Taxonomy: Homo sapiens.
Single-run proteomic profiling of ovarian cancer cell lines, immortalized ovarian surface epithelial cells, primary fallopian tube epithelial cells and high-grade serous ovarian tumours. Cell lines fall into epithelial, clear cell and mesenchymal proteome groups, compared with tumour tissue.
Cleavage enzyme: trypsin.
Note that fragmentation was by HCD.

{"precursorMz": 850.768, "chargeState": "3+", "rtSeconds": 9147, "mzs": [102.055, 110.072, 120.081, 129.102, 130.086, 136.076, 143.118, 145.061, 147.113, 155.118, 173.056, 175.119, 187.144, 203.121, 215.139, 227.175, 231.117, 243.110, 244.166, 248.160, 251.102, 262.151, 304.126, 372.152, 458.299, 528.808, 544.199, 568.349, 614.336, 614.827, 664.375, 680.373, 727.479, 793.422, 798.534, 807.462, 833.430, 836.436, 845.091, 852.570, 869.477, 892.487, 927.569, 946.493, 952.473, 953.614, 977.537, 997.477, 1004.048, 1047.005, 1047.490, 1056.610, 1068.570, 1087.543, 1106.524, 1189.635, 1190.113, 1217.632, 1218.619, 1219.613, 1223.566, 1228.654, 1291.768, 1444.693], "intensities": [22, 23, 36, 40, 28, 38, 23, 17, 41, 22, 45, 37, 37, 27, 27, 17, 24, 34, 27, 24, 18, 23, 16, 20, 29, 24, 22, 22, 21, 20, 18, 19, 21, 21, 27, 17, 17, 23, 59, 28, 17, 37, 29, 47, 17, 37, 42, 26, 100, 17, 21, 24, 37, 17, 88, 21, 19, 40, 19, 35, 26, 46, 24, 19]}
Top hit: [+43.0058]-ENQEPLRSPEVGDEEALRPLTK
Assignment confidence: secure, 99%
Modifications: carbamylation on the N-terminus; Molecular formula: C107H176N32O40; Protein: Nestin (NES, P48681); Protein positions: 673-694; Species: Homo sapiens; Order taken from the database: N2-Q3, P5-S8, P9-E10, G12-D13, L17-R18, P19-L20
Peak annotations: 102.055 -> imm(E) | 129.102 -> y1-H2O+ | 130.086 -> y1-NH3+ | 145.061 -> a1+ | 147.113 -> y1+ | 173.056 -> b1+ | 248.160 -> y2+ | 372.152 -> internal-NQE | 458.299 -> y4+ | 528.808 -> y9++ | 544.199 -> b4+ | 614.827 -> y11++ | 664.375 -> y12++ | 680.373 -> internal-PLRSPE | 727.479 -> y6+ | 793.422 -> y21+++ | 798.534 -> y7+ | 845.091 -> parent-NH3+++ | 927.569 -> y8+ | 997.477 -> b8+ | 1004.048 -> y18++ | 1047.005 -> b18++ | 1056.610 -> y9+ | 1068.570 -> y19++ | 1189.635 -> y21++ | 1223.566 -> b10+ | 1228.654 -> y11+